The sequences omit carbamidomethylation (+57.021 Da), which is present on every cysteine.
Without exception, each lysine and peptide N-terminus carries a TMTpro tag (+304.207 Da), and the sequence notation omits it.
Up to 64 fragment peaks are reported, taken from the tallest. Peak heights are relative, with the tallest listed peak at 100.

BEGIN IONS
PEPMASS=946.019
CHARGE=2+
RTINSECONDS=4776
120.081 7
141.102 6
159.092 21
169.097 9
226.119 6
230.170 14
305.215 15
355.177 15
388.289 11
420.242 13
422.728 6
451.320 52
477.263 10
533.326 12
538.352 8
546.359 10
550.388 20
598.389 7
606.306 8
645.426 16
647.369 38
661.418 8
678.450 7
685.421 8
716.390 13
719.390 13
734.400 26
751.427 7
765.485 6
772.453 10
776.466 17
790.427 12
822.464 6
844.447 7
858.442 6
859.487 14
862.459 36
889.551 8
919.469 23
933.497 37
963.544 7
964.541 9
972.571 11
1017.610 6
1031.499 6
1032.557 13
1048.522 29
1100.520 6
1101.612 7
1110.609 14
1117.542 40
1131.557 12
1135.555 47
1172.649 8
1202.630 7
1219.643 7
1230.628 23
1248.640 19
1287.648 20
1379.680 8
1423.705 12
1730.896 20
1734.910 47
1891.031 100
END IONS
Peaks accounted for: 451.32: y1 | 598.39: y2 | 685.42: y3 | 772.45: y4 | 859.49: y5 | 972.57: y6 | 1101.61: y7 | 1172.65: y8 | 477.26: b2 | 606.31: b3 | 719.39: b4 | 790.43: b5 | 919.47: b6 | 1032.56: b7 | 1891.03: precursor | 120.08: Imm-F | 305.22: cleaved tag
Best hit: GDELAELSSSFK - 98%
Modified residues: only the fixed ones | Chemical formula: C71[13C]14H137N15[15N]4O28 | Theoretical neutral mass: 1890.0232 Da | Matched intensity: 30% | Neutral mass: 1890.023 Da

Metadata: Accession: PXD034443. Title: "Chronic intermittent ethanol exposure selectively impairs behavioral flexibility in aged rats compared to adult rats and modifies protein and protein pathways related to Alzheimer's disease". The sample under study is from Rattus norvegicus. Sample details: material: hippocampus; time: young adult (8 weeks old at start); tmt mix: ethanol gavage and water gavage rats; fraction: 23. Enzyme used for proteolysis: trypsin. Tandem mass spectra were obtained on Q Exactive HF.